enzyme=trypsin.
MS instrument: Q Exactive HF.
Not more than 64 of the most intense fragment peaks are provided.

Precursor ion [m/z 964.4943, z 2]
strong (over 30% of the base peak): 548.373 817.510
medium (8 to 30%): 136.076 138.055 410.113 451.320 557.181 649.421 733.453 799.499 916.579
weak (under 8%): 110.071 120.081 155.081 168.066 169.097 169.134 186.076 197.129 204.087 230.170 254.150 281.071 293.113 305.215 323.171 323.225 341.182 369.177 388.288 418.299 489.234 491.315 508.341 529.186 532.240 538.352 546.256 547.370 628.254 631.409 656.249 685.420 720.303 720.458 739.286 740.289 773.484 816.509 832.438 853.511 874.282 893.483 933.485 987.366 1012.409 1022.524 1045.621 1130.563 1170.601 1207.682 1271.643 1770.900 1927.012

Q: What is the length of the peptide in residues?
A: Residue count: 15.

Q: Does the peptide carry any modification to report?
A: Yes, as follows: a TMTpro tag on K15.

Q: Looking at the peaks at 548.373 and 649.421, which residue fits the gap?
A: The gap amounts to 101.048; the matching residue is threonine (T) at residue mass 101.048.

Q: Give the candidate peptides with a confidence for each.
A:
  GMYDGPVYEVPATPK(tmtpro) (prob. 0.99)

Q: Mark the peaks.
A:
136.076: imm Y
155.081: int. GP
169.097: int. PA
169.134: int. PV-CO
197.129: int. PV
254.150: int. GPV
293.113: int. YE
305.215: tag ion
369.177: int. DGPV
451.320: y1
489.234: int. PVYE
548.373: y2
631.409: y3-H2O
649.421: y3
720.303: b7
720.458: y4
799.499: y5-H2O
817.510: y5
916.579: y6
1012.409: b9
1045.621: y7